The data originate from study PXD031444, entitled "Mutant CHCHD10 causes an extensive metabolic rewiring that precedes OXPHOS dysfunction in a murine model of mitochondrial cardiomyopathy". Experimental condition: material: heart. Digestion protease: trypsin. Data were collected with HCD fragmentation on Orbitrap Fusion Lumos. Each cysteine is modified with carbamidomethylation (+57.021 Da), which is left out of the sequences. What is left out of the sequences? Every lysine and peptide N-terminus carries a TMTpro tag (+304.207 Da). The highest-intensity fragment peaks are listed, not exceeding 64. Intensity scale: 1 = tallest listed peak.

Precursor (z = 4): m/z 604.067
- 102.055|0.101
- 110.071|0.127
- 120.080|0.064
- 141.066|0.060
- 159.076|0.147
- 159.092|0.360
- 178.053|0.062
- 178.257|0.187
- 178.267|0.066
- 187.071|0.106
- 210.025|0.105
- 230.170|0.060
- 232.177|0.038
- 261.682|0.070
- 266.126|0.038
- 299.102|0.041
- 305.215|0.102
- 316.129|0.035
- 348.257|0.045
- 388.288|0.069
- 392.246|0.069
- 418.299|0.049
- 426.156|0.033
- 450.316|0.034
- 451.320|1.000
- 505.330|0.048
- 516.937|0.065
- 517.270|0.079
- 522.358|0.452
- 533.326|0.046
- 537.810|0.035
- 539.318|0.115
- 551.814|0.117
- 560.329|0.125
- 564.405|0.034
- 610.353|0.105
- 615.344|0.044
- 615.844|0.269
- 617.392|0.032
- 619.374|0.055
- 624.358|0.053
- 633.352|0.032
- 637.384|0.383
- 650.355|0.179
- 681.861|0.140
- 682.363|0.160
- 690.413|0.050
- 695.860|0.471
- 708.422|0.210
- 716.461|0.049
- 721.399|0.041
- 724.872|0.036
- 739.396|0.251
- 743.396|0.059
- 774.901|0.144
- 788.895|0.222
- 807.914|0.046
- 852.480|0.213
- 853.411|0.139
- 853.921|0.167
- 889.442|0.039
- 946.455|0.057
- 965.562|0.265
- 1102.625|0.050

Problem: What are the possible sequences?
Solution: SFAELLHQCWEADAK (99%)

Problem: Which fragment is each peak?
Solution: [(102.055, "Imm-E"), (110.071, "Imm-H"), (120.080, "Imm-F"), (159.076, "int. AD-CO"), (159.092, "Imm-W"), (187.071, "int. AD"), (261.682, "y2(2+)"), (266.126, "int. HQ"), (305.215, "cleaved tag"), (316.129, "int. WE"), (392.246, "b1"), (426.156, "int. HQC"), (451.320, "y1"), (505.330, "y2-NH3"), (522.358, "y2"), (539.318, "b2"), (551.814, "b7(2+)"), (610.353, "b3"), (615.844, "b8(2+)"), (619.374, "y3-H2O"), (637.384, "y3"), (690.413, "y4-H2O"), (695.860, "b9(2+)"), (708.422, "y4"), (739.396, "b4"), (788.895, "b10(2+)"), (852.480, "b5"), (946.455, "b13(2+)"), (965.562, "b6"), (1102.625, "b7")]

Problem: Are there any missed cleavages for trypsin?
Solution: No missed cleavages.

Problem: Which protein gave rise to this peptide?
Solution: Mitogen-activated protein kinase kinase kinase 20 (Map3k20, Q9ESL4), residues 234 to 248.